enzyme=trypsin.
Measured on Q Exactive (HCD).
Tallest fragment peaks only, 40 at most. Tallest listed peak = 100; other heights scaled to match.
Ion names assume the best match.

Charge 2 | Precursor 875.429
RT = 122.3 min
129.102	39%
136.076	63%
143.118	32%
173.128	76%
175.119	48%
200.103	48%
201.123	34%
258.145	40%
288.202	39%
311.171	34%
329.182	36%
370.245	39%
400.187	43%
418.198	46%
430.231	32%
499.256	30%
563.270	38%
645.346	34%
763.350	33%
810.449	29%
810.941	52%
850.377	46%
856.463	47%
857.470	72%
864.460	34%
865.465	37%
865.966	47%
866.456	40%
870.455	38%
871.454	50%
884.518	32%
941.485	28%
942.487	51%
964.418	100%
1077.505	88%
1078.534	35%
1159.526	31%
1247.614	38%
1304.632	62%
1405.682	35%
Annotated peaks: y4 563.27, y6 +AE 763.35, y7 +S 850.38, y8 +N 964.42, y9 +L 1077.51, y11 +GL 1247.61, y12 +G 1304.63, y13 +T 1405.68, b2 +SI 201.12, b3 +G 258.15, y1-H2O 129.10, a2 173.13, int. TGGL 329.18
Matches:
1) SIGSTGGLLNSAETE[+57.0215]EK 0.35
2) SIGSTGGLLNSAETEE[+57.0215]K 0.35
3) something unlisted 0.30
Observed mass: 1748.843 Da